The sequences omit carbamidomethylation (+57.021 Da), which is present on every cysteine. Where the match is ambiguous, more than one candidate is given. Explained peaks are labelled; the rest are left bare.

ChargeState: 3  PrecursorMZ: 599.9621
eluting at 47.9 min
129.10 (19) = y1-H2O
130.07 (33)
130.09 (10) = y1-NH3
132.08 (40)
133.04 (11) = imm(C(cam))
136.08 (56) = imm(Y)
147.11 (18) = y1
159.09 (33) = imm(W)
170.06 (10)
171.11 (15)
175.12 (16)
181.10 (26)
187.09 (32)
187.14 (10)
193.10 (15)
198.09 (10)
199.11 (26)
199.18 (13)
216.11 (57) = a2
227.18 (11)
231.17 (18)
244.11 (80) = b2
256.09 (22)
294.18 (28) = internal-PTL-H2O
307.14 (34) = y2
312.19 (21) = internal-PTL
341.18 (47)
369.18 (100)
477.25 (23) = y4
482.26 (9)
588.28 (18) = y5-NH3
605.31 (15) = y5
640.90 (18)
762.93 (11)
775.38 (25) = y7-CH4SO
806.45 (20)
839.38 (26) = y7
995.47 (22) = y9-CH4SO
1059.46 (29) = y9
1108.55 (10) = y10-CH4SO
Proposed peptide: GWAPTLIGYSM[Oxidation]QGLCK 90%
Formula: C80H124N20O23S2
Calculated mass: 1796.8590 Da
Precursor error: +3.1 ppm
Share of listed intensity explained: 52%
Backbone bonds with an ion: 7 of 15
Organism: Mus musculus
Precursor neutral mass: 1796.864 Da
Order taken from the database: G1-W2, A3-I7, G8-Y9, S10-M11, G13-L14

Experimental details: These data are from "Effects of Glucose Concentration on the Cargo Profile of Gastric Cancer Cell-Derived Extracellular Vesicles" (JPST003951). Source organism: Mus musculus. The study asks how glucose availability shapes the cargo of extracellular vesicles released by gastric cancer cells. GAN-KP mouse gastric cancer cells were cultured in normal glucose, high glucose or long-term high glucose (a model of chronic diabetes), and EVs from the conditioned media were profiled by proteomics and transcriptomics. The sample: strain: GAN-KP gastric cancer cells; material: extracellular vesicles from conditioned medium. Digested with trypsin. The data come from Q Exactive.